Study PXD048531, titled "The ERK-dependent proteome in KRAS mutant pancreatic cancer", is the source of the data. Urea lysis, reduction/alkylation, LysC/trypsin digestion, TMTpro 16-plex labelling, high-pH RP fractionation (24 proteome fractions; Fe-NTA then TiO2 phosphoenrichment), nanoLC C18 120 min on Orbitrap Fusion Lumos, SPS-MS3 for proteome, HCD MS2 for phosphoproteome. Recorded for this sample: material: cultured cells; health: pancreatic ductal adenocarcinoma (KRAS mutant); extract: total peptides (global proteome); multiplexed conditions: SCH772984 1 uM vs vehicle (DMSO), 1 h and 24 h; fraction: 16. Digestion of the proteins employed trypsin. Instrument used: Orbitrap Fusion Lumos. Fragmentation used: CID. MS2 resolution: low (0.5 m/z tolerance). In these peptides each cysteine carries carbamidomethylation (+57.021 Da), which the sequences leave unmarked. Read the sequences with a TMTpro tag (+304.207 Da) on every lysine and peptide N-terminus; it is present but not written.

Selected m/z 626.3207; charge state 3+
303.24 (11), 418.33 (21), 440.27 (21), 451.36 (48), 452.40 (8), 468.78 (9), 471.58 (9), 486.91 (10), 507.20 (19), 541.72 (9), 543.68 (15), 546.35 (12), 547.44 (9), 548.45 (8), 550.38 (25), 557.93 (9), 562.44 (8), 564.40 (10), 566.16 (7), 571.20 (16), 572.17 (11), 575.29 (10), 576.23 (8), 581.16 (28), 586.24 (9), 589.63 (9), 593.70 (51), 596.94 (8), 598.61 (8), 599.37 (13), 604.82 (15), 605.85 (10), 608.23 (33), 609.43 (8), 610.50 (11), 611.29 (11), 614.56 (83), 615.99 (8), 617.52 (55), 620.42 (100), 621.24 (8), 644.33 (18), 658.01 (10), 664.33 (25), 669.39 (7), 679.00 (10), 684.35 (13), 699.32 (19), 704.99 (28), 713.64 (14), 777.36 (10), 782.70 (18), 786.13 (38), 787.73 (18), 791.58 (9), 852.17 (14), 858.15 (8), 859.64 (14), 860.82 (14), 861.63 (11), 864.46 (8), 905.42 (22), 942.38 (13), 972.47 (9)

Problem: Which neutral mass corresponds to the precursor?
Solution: 1875.940 Da, calculated as (m/z − 1.00728) × 3.

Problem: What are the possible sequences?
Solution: IPEFNWSQMHQR - secure, 99%

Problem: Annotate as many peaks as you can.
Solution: 303.24 is y2; 440.27 is y3; 571.20 is y4; 699.32 is y5; 786.13 is y6; 972.47 is y7; 486.91 is y7++; 543.68 is y8++; 617.52 is y9++; 418.33 is b1; 644.33 is b3; 905.42 is b5; 546.35 is b6++; 608.23 is y9-H2O++; 620.42 is parent-H2O+++

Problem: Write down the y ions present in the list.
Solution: y2, y3, y4, y5, y6, y7, y8 and y9.

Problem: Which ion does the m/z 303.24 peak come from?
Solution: The annotation at m/z 303.24 is y2, which stands for the last 2 residues (QR), charge 1+.

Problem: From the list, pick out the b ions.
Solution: b1, b3, b5 and b6.